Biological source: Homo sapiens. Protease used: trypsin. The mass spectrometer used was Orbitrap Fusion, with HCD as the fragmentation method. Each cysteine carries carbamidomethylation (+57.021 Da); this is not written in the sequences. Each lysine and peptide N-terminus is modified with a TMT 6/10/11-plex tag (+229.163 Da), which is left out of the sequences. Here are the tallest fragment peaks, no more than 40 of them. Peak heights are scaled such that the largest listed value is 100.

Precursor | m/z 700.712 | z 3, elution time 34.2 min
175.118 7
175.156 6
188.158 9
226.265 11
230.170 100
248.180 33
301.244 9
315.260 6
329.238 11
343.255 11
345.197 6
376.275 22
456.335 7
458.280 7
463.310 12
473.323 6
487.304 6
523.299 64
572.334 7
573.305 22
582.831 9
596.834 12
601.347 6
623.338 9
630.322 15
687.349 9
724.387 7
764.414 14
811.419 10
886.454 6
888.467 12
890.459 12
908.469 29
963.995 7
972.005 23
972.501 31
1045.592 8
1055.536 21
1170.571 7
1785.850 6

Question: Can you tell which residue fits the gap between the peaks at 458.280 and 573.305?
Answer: The residue matching the gap of 115.025 is aspartate (D), residue mass 115.027.

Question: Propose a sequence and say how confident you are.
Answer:
#1 VEDKDFPSTCSK (0.99)

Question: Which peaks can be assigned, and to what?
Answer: 376.275 y1 | 463.310 y2 | 623.338 y3 | 724.387 y4 | 811.419 y5 | 908.469 y6 | 1055.536 y7 | 1170.571 y8 | 764.414 y9++ | 886.454 y11++ | 329.238 b1 | 458.280 b2 | 573.305 b3 | 1045.592 b5 | 523.299 b5++ | 596.834 b6++ | 890.459 y6-H2O | 301.244 a1 | 230.170 cleaved tag

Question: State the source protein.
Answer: Basic helix-loop-helix ARNT-like protein 1 (BMAL1, O00327), residues 260 to 271.

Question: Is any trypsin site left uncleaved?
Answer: Missed cleavages: 1; C-terminal to K4.